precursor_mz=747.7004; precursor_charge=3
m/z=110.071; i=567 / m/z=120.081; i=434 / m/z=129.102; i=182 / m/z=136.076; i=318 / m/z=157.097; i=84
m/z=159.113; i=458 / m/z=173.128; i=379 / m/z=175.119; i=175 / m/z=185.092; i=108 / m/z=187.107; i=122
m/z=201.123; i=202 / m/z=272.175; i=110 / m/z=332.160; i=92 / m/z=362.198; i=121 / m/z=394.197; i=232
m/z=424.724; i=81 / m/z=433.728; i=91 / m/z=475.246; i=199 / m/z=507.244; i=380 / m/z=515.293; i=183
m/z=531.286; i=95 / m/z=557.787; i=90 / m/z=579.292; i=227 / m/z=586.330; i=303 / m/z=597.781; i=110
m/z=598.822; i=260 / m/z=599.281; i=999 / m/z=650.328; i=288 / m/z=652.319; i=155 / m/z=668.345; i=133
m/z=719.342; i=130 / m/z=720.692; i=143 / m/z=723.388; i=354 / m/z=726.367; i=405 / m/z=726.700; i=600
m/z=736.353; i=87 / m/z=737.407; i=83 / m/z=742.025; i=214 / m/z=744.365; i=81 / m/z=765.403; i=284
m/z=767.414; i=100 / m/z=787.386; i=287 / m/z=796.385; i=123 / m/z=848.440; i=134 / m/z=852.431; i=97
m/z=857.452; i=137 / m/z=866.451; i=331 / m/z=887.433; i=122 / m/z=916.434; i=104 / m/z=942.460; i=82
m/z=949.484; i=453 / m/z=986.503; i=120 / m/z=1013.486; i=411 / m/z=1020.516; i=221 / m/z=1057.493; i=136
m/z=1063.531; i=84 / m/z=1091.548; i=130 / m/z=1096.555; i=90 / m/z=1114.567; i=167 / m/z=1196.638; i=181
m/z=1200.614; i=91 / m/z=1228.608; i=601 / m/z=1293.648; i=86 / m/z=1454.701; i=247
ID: SRGFGFITFTNPEHASVAM(+15.99)R
Match probability: 99%
Theoretical neutral mass: 2240.0797 Da
Precursor error: -0.1 ppm
Intensity explained: 67%
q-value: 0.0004
Order not shown by the fragments: S1-F6, F9-T10, S16-M19
Peak assignments: 175.12 y1; 579.29 y5; 650.33 y6; 787.39 y7; 394.20 y7²⁺; 916.43 y8; 1013.49 y9; 507.24 y9²⁺; 652.32 b6; 765.40 b7; 866.45 b8; 433.73 b8²⁺; 1114.57 b10; 557.79 b10²⁺; 1228.61 b11; 1454.70 b13; 796.39 b14²⁺; 515.29 y5-CH4SO; 586.33 y6-CH4SO; 723.39 y7-CH4SO; 362.20 y7-CH4SO²⁺; 852.43 y8-CH4SO; 949.48 y9-CH4SO; 475.25 y9-CH4SO²⁺; 1063.53 y10-CH4SO; 848.44 b8-H2O; 424.72 b8-H2O²⁺; 1096.56 b10-H2O; 719.34 b13-NH3²⁺; 737.41 a7; 1200.61 a11; 726.37 precursor-CH4SO³⁺; 742.03 precursor-NH3³⁺; 159.11 internal-SV-CO; 187.11 internal-SV; 110.07 Imm-H; 120.08 Imm-F; 726.70 precursor-CH4SO³⁺ M+1

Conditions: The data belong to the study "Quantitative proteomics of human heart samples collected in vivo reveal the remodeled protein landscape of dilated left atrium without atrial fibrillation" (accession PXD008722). This sample is of Homo sapiens origin. Sample conditions: material: right atrium biopsy; clinical group: mitral valve regurgitation; fraction: 6. Digested with trypsin. Run on Q Exactive, fragmented with HCD.